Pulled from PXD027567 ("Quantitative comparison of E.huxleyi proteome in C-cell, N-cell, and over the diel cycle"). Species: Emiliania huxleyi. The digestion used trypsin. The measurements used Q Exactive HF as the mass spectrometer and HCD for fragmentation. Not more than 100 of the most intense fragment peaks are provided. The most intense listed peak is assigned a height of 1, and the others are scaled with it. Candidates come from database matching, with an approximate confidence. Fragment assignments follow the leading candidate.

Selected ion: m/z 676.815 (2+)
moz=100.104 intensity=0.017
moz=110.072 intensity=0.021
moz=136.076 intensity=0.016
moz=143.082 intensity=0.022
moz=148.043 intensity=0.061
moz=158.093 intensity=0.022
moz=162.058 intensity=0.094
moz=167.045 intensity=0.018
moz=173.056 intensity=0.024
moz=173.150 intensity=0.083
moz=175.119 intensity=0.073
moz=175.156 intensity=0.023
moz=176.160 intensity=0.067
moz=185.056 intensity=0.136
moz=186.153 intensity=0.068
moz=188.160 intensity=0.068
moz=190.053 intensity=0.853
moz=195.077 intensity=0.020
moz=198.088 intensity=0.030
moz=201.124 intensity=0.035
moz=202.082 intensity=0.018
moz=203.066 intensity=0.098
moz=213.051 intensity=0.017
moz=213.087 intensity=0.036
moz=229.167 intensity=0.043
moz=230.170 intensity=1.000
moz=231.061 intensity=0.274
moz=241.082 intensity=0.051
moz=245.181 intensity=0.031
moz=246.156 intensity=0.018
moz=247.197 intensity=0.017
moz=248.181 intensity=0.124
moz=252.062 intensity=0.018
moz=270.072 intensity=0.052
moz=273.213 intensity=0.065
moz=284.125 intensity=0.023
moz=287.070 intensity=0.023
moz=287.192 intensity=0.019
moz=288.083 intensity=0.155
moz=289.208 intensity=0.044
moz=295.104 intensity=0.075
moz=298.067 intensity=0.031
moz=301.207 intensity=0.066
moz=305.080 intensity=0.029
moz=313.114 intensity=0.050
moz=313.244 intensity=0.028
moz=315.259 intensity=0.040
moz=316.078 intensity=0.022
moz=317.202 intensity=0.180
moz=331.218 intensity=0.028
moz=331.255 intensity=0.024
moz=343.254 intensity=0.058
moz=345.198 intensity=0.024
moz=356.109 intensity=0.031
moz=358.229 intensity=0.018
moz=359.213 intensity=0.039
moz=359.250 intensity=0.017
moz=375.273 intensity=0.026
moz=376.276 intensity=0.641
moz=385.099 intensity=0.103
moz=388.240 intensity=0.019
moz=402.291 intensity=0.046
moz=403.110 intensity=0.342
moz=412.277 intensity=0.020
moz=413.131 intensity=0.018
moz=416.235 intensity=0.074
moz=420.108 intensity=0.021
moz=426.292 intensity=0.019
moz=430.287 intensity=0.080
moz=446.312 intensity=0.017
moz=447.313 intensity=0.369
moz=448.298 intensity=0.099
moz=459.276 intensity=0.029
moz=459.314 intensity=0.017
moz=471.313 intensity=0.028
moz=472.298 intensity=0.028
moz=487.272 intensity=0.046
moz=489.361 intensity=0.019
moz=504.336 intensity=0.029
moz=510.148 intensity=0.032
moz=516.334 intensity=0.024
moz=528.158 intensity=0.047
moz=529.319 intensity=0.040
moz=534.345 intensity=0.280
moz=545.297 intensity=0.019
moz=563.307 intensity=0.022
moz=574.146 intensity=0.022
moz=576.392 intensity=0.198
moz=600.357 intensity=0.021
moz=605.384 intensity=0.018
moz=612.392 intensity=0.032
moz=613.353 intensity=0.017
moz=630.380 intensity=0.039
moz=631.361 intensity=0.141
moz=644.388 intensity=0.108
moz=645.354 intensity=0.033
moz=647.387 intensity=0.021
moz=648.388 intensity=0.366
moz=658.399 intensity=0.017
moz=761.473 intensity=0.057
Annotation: a1 162.06, b1 190.05, tag ion 230.17, b2-64 241.08, b2-18 287.07, DDG internal 288.08, b2 305.08, b3-64 356.11, y1-17 359.25, y1 376.28, DDGD internal 403.11, b4-64 413.13, b3 420.11, y2-17 430.29, y2 447.31, y3-18 516.33, b5-64 528.16, y3 534.35, b5-18 574.15, y4-18 630.38, y4-17 631.36, y4 648.39, y5 761.47
Leading candidate: (ac)-M(ox)DDGDINSAK(tmt) (99%)
Elemental formula: C51[13C]4H90N13[15N]O23S | Calculated monoisotopic mass: 1351.6129 Da | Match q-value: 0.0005 | Order taken from the database: G4-D5